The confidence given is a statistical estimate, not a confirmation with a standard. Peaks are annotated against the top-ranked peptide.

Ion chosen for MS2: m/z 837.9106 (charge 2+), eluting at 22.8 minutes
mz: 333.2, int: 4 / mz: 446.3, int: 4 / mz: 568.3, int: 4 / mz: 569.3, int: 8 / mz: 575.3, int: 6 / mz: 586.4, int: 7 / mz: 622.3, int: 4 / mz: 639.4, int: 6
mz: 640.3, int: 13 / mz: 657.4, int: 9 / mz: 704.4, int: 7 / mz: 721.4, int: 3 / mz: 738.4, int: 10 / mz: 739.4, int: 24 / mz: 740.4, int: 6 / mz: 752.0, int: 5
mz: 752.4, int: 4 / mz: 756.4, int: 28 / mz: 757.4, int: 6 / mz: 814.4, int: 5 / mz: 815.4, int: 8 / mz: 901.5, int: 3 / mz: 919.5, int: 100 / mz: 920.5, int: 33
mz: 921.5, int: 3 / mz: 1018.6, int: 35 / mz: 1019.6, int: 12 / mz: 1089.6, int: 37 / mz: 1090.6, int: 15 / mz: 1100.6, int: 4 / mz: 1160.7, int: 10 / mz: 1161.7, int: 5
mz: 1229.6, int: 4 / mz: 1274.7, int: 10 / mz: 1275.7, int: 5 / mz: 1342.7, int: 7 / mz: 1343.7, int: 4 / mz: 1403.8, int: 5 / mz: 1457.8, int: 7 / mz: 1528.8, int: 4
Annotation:
m/z 333.2: y(3)
m/z 446.3: y(4)
m/z 575.3: y(5)
m/z 704.4: y(6)
m/z 919.5: y(8)
m/z 1018.6: y(9)
m/z 1089.6: y(10)
m/z 1160.7: y(11)
m/z 1274.7: y(12)
m/z 1403.8: y(13)
m/z 752.0: y(14)²⁺
m/z 586.4: b(6)
m/z 657.4: b(7)
m/z 756.4: b(8)
m/z 1100.6: b(11)
m/z 1229.6: b(12)
m/z 1342.7: b(13)
m/z 1457.8: b(14)
m/z 1528.8: b(15)
m/z 814.4: y(7)-H2O
m/z 901.5: y(8)-H2O
m/z 568.3: b(6)-H2O
m/z 569.3: b(6)-NH3
m/z 639.4: b(7)-H2O
m/z 640.3: b(7)-NH3
m/z 738.4: b(8)-H2O
m/z 739.4: b(8)-NH3
m/z 740.4: b(8)-NH3 isotope
m/z 757.4: b(8) isotope
m/z 920.5: y(8) isotope
m/z 1019.6: y(9) isotope
m/z 1090.6: y(10) isotope
m/z 1161.7: y(11) isotope
m/z 1275.7: y(12) isotope
m/z 1343.7: b(13) isotope
Leading candidate: TAVENAAVSQEELDAK
ID confidence: 99%
Lower-ranked matches: n/a
Modifications: none; Molecular formula: C69H115N19O29; Calculated monoisotopic mass: 1673.8108 Da; Error: -2.5 ppm; Intensity explained: 95%; Cleavages seen: 13 of 15; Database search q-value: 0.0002; Species: Bifidobacterium longum; Measured neutral mass: 1673.807 Da

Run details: The study covers Bifidobacterium longum subsp. infantis and Bifidobacterium longum subsp. infantis ATCC 15697 = JCM 1222 = DSM 20088. The sample: strain: ATCC 15697 (UMA 272); material: cells; medium: modified MRS with L-cysteine 0.03% only; time: mid-exponential phase. Proteolysis: trypsin. The mass spectrometer was Orbitrap Fusion. Fragment tolerance: 0.5 m/z.